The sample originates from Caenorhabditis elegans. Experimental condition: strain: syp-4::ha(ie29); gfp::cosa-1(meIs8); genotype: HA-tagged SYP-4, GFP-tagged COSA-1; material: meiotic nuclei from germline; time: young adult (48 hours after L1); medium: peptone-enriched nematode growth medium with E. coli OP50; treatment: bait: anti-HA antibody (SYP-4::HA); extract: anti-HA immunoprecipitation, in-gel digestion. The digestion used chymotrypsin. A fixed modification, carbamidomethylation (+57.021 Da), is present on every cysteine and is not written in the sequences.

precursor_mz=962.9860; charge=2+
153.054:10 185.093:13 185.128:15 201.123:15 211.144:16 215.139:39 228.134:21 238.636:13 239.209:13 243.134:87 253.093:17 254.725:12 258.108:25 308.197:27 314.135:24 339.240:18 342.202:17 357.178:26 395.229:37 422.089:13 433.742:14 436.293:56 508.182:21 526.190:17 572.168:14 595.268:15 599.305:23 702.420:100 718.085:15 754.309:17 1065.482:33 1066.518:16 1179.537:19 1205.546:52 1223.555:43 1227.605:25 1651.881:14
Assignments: {"211.144": "int. PI", "215.139": "a2", "228.134": "int. VQ", "243.134": "b2", "253.093": "int. HD", "258.108": "int. QE", "308.197": "int. PPI", "339.240": "int. PIK", "342.202": "b3", "357.178": "int. EVQ", "395.229": "y3", "436.293": "int. PPIK", "599.305": "b5", "702.420": "y6", "1065.482": "b9", "1205.546": "b11-H2O", "1223.555": "b11", "1227.605": "y11"}
Peptide: IEVQEVHDDGTPPIKTF
Match probability: 90%
Other possibilities: nothing close
Mods: none
Formula: C86H133N21O29
Theoretical neutral mass: 1923.9578 Da
Explained intensity: 69%
Backbone bonds with an ion: 7 of 16